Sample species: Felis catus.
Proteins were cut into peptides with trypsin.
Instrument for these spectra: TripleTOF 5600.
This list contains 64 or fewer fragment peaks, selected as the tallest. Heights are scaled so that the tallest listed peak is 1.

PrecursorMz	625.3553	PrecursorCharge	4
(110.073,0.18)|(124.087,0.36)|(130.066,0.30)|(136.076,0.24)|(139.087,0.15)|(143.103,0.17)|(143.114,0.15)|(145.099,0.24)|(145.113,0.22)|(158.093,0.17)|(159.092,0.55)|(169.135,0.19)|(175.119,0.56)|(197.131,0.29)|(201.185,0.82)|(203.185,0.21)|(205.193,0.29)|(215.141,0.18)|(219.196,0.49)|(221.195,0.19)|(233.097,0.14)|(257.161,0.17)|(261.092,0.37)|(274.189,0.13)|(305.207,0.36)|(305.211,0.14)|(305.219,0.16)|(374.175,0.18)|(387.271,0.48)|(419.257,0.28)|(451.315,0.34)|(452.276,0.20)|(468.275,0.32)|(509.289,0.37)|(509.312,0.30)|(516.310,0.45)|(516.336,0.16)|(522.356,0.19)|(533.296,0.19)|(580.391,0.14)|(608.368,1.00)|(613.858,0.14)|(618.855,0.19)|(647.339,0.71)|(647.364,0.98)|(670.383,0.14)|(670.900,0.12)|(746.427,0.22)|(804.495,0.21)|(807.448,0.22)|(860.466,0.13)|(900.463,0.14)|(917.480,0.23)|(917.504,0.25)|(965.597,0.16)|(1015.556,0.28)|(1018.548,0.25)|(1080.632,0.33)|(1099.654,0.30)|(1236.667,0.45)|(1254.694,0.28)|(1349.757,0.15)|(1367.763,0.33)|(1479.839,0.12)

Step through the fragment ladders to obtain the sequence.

The precursor's neutral mass is 2497.392 Da, given m/z 625.3553 and charge 4+.

y series | from C-terminus | start H2O + H+ (19.018):
y1 175.119: +156.101 = R
y2 274.189: +99.070 = V
y3 387.271: +113.082 = L/I
y4 516.310: +129.039 = E
y5 647.364: +131.054 = M
y6 746.427: +99.063 = V
y7 860.466: +114.039 = N
y8 917.480: +57.014 = G
y9 1018.548: +101.068 = T
From the end of the y ladder to the whole peptide (MH+): 1479.85 = residues left unassigned

Stepping through the b ions from the N-terminus, beginning from a proton (1.007):
b1 419.257: +418.250 = N with the terminal +304.21
b2 533.296: +114.039 = N
b3 965.597: +432.301 = K(+304.21)
b4 1080.632: +115.035 = D
b6 1254.694: +174.062 = maybe S + S
b7 1367.763: +113.069 = L/I

Across the two ladders, b 1367.763 to the complement of y 1018.548: 113.10 = L/I

Combined: (itraq8)-NNK(itraq8)D[174.062]LLTGNVMELVR. These steps give only the mass of each gap. Mass does not tell L from I, so L stands for either.

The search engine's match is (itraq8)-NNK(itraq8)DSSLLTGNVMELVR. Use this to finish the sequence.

The gap of 174.062 is SS, calculated 174.064.
Calculated mass 2497.378 Da; observed 2497.392 Da.

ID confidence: 99%
Peak identities:
158.093  y1-NH3
175.119  y1
257.161  y2-NH3
274.189  y2
305.211  intact tag
374.175  internal MEL
387.271  y3
419.257  b1
516.310  y4
533.296  b2
613.858  y11-H2O²⁺
618.855  b6-H2O²⁺
647.364  y5
746.427  y6
860.466  y7
900.463  y8-NH3
917.480  y8
917.504  b12-H2O²⁺
965.597  b3
1018.548  y9
1080.632  b4
1236.667  b6-H2O
1254.694  b6
1349.757  b7-H2O
1367.763  b7